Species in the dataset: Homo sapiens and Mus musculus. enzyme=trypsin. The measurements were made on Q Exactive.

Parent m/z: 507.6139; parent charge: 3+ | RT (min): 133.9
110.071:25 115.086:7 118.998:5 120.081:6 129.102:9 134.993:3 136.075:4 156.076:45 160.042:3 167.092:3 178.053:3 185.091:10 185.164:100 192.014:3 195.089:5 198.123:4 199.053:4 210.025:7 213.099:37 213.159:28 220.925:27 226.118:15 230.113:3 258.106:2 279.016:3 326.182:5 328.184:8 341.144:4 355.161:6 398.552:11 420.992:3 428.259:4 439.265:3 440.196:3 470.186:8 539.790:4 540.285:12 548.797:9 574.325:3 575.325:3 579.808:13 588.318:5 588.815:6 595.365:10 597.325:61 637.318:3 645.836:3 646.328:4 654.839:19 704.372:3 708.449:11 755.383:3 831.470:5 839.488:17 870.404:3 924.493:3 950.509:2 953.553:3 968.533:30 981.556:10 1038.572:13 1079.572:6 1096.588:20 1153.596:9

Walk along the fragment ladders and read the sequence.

Precursor m/z 507.6139 at 3+ works out to 1519.820 Da neutral mass.

y series read C-terminus first; origin at water plus a proton (19.018):
y1 156.076: +137.058 = H
y2 213.099: +57.023 = G
y3 326.182: +113.083 = L/I
y4 439.265: +113.083 = L/I
y5 595.365: +156.100 = R
y6 708.449: +113.084 = L/I
y7 839.488: +131.039 = M
y8 968.533: +129.045 = E
y9 1096.588: +128.055 = Q
Step from the last y ion to MH+: 424.24 = residues not identified by this step

Series: b; read from: N-terminus; start: a proton (1.007):
b2 213.159: +212.152 = a mass that would fit L/I + V
b3 328.184: +115.025 = D

Across the two ladders, b 328.184 to the complement of y 1096.588: 97.06 = P

From these steps alone: [212.152]DPQEMLRLLGH. Each L may be isoleucine.

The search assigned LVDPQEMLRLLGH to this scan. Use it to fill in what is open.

- LV: calculated 212.152, observed 212.152
The peptide's calculated mass is 1519.818 Da.

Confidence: 0.99
Assignments: a2 (185.164) | y10^2 (597.325) | y1 (156.076) | y2 (213.099) | y8 (968.533) | b2 (213.159) | Imm-H (110.071) | y9 (1096.588) | y11^2 (654.839) | y7 (839.488) | internal PQ (226.118) | y9-NH3^2 (540.285) | y10^3 (398.552) | y6 (708.449) | y5 (595.365) | y9^2 (548.797) | internal DPQE (470.186) | b3 (328.184) | internal PQE (355.161) | y9-NH3 (1079.572) | y10-NH3^2 (588.815) | y3 (326.182) | y2-H2O (195.089) | y10-H2O^2 (588.318) | internal DPQ (341.144) | internal PQ-CO (198.123) | y11-NH3^2 (646.328) | y9-H2O^2 (539.790) | internal PQEMLR (755.383) | y12^2 (704.372) | internal QE-CO (230.113) | y11-H2O^2 (645.836) | y4 (439.265) | internal QE (258.106)